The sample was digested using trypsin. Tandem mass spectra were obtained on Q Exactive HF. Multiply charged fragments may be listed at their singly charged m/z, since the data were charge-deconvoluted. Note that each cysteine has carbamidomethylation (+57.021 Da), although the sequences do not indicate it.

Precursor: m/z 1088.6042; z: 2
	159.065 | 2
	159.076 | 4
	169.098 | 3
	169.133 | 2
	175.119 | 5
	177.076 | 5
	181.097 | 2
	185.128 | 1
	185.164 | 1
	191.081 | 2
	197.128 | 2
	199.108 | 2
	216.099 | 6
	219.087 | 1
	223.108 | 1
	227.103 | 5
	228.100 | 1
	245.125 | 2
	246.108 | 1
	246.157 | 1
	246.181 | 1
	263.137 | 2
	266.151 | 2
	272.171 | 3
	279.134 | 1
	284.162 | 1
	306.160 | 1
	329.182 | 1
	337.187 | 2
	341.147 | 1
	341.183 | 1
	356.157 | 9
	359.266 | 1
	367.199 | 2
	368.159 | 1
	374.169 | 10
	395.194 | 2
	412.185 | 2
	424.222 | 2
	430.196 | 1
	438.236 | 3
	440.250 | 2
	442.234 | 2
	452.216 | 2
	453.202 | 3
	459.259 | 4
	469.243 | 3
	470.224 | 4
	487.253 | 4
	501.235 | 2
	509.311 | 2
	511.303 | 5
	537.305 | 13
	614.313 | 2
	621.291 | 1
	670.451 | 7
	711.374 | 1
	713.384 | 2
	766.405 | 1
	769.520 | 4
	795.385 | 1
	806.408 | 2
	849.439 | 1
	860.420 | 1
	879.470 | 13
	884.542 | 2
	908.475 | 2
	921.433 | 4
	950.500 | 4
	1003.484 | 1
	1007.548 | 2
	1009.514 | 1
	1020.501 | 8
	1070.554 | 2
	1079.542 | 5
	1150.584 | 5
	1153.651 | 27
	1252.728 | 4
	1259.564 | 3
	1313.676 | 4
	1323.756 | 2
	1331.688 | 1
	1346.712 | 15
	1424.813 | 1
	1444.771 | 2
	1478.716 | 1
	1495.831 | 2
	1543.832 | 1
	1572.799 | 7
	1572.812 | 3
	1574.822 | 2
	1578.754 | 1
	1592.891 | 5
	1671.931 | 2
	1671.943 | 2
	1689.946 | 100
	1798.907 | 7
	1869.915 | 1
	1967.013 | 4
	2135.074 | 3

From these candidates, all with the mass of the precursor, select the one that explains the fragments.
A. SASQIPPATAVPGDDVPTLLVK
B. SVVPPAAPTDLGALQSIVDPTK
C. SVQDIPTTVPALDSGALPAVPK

Candidate A.

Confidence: 0.90
Peak assignments: 159.076 [b2], 169.098 [int PA], 169.133 [int VP-CO], 181.097 [int PT-H2O], 197.128 [int VP], 199.108 [int PT], 216.099 [int SQ], 228.100 [b3-H2O], 246.108 [b3], 246.181 [y2], 266.151 [int PPA], 329.182 [int SQI], 341.183 [int PATA], 356.157 [b4-H2O], 359.266 [y3], 367.199 [int PPAT], 374.169 [b4], 438.236 [int PPATA], 440.250 [int PATAV], 459.259 [a5], 469.243 [b5-H2O], 470.224 [b5-NH3], 487.253 [b5], 537.305 [int PPATAV], 670.451 [y6], 769.520 [y7], 884.542 [y8], 1153.651 [y11], 1252.728 [y12], 1323.756 [y13], 1424.813 [y14], 1495.831 [y15], 1592.891 [y16], 1671.931 [y17-H2O], 1689.946 [y17]